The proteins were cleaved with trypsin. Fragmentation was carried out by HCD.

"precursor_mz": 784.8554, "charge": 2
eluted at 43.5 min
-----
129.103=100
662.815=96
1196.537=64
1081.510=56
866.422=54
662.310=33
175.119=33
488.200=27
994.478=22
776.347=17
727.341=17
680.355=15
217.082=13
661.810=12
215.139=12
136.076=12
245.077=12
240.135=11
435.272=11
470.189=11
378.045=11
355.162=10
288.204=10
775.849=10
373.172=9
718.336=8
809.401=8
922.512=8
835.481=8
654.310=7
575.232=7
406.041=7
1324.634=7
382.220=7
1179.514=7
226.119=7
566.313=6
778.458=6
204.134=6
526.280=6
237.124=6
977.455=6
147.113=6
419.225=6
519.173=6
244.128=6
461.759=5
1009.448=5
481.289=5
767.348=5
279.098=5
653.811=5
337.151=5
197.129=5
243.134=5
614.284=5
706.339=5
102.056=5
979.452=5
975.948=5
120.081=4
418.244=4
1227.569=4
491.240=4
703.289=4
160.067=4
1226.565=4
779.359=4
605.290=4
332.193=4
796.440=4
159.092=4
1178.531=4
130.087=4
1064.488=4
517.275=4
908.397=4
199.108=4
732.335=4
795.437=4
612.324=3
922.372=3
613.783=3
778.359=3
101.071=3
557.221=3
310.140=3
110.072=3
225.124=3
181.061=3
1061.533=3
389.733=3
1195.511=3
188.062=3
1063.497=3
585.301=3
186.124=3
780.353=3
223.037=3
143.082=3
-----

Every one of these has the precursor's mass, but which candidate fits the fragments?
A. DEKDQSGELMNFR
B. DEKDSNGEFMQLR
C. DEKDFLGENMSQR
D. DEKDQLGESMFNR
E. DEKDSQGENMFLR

The answer is E. How many b and y ions match? 13 for A, 12 for B, 10 for C, 10 for D and 18 for E.

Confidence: 99%
Ions assigned:
ion	m/z
immonium Q	101.071
immonium E	102.056
immonium F	120.081
y1	175.119
a2	217.082
internal-KD	244.128
b2	245.077
y2	288.204
b3-H2O	355.162
b3	373.172
y3-NH3	418.244
y3	435.272
b4-H2O	470.189
b4	488.200
b5-H2O	557.221
y4	566.313
b5	575.232
y11-H2O 2+	653.811
y11-NH3 2+	654.310
y11 2+	662.815
y5	680.355
b6	703.289
y12-H2O 2+	718.336
y12 2+	727.341
prec-H2O 2+	775.849
prec-NH3 2+	776.347
y6	809.401
y7	866.422
y8-NH3	977.455
y8	994.478
y9-H2O	1063.497
y9-NH3	1064.488
y9	1081.510
y10-H2O	1178.531
y10-NH3	1179.514
y10	1196.537
y11	1324.634